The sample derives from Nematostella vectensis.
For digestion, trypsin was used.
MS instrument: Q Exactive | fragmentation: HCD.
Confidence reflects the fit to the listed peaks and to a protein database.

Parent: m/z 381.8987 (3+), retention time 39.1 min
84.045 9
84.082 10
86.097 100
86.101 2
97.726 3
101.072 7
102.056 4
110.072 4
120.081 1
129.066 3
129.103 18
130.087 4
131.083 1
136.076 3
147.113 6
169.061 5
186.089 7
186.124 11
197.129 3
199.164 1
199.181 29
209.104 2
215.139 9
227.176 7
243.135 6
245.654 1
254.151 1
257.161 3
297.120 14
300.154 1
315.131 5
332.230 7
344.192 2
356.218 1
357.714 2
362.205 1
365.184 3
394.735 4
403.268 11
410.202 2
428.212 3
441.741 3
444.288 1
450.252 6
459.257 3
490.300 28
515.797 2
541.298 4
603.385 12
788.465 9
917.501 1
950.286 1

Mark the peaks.
147.113 [y1]; 332.230 [y3]; 403.268 [y4]; 490.300 [y5]; 245.654 [y5++]; 603.385 [y6]; 788.465 [y8]; 394.735 [y8++]; 917.501 [y9]; 459.257 [y9++]; 515.797 [y10++]; 227.176 [b2]; 356.218 [b3]; 541.298 [b5]; 129.103 [y1-H2O]; 130.087 [y1-NH3]; 357.714 [y7-NH3++]; 450.252 [y9-H2O++]; 199.181 [a2]; 129.066 [int. AG]; 186.089 [int. GQ]; 186.124 [int. GK]; 215.139 [int. LE-CO]; 243.135 [int. LE]; 257.161 [int. AGK]; 297.120 [int. EGQ-H2O]; 300.154 [int. LEG]; 315.131 [int. EGQ]; 344.192 [int. SAGK]; 428.212 [int. LEGQ]; 84.045 [Imm-E-H2O]; 84.082 [Imm-K-NH3]; 86.097 [Imm-L/I]; 101.072 [Imm-Q]; 102.056 [Imm-E]

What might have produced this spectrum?
#1 LLEGQISAGKK (99%)

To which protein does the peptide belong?
protein disulfide-isomerase (NEMVEDRAFT_v1g239368, A7RMG9), residues 330 to 340.